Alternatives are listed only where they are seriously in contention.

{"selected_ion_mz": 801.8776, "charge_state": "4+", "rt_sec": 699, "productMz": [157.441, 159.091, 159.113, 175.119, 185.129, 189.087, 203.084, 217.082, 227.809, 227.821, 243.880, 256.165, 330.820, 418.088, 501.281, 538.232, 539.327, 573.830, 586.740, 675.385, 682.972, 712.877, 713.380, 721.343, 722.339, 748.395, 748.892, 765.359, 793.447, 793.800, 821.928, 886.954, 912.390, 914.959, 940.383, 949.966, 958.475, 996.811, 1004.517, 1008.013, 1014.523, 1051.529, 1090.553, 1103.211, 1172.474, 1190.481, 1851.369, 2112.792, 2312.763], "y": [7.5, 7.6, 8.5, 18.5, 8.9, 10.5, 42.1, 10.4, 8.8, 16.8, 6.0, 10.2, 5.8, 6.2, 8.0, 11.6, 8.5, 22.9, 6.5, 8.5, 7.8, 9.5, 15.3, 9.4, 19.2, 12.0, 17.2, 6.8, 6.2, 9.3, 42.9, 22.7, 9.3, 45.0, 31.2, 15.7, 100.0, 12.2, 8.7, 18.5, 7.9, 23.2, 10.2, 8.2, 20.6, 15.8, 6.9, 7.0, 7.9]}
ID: SETDRYGMYSVSGEFAYDRPFLWGSKR (confidence 0.90)
Modifications: none
Formula: C144H206N38O44S
Calculated mass: 3203.4771 Da
Error: +1.3 ppm
Matched intensity: 61%
Backbone bonds with an ion: 11 of 26
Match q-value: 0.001
Protein match: Cytochrome-c oxidase, cbb3-type subunit II (ccoO, A0A5T1D1W3)
Location: 74-100
Taxon: Campylobacter jejuni
Stretches of unproven order: S1-E2, T3-M8, G13-E14, Y17-D18, R19-K26
Annotated peaks: imm W = 159.09, y1 = 175.12, a2 = 189.09, b2 = 217.08, y9++ = 573.83, b10-H2O++ = 586.74, y11++ = 712.88, y11++ M+1 = 713.38, y12++ = 748.40, y12++ M+1 = 748.89, y13++ = 821.93, a8 = 912.39, y15++ = 914.96, b8 = 940.38, y16-NH3++ = 949.97, y16++ = 958.48, y25+++ = 996.81, y17++ = 1008.01, y18++ = 1051.53, b10-H2O = 1172.47, b10 = 1190.48

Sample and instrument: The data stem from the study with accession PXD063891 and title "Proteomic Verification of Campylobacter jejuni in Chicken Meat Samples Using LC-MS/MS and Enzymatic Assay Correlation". The material is from Campylobacter jejuni. Colonies lysed in urea or SDS loading buffer with heat, short SDS-PAGE stacking into one band, in-gel trypsin digestion, desalting; nanoLC C18 20-min gradient, Orbitrap Exploris 240 positive mode DDA. Protein digestion was performed with trypsin. Data acquired on Orbitrap Exploris 240.